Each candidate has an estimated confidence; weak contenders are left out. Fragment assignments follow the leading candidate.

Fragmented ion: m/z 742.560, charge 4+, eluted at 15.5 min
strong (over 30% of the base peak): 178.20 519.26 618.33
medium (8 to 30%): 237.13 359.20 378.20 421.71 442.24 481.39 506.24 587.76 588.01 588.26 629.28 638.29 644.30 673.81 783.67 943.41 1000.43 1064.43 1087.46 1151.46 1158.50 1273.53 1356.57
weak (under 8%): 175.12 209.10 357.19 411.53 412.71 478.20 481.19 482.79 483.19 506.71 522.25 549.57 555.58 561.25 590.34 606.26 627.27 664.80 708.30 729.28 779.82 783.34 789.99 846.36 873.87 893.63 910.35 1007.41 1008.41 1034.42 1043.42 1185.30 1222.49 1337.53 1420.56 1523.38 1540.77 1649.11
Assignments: 175.12 [y1], 209.10 [internal AH], 237.13 [internal VH], 359.20 [y3], 378.20 [b5²⁺], 412.71 [b6-H2O²⁺], 421.71 [b6²⁺], 442.24 [y4-CH4SO], 506.24 [y4], 519.26 [b3], 590.34 [a4], 606.26 [b16³⁺], 618.33 [b4], 629.28 [b11-H2O²⁺], 638.29 [b11²⁺], 644.30 [y6-CH4SO], 664.80 [b12-H2O²⁺], 673.81 [b12²⁺], 708.30 [y6], 846.36 [y8-CH4SO], 910.35 [y8], 943.41 [y9-CH4SO], 1000.43 [y10-CH4SO], 1007.41 [y9], 1008.41 [y9 M+1], 1064.43 [y10], 1087.46 [y11-CH4SO], 1151.46 [y11], 1158.50 [y12-CH4SO], 1273.53 [y13-CH4SO], 1337.53 [y13], 1420.56 [y14-CH4SO]
Assignment: (+229.16)-SSDVHSSGSSDAHM(+15.99)DASGPSDSDM(+15.99)PSR (confidence 99%)
Theoretical neutral mass: 2966.2093 Da
Backbone bonds with an ion: 15 of 26
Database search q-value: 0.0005
Protein's organism: Mus musculus
Observed mass: 2966.211 Da
Residues whose order the peaks leave open: S1-D3, S7-D11, H13-M14, D15-A16, S20-D21, S22-D23, P25-S26

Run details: Species: Mus musculus. The sample: run type: fraction series; material: liver; genotype: Hlcs floxed; time: 24 h fasted; tmt mix: eGFP-injected control and iCre-injected Hlcs liver knockout; fraction: 22. The digest was prepared with trypsin. Recorded with HCD fragmentation (instrument: Orbitrap Fusion Lumos).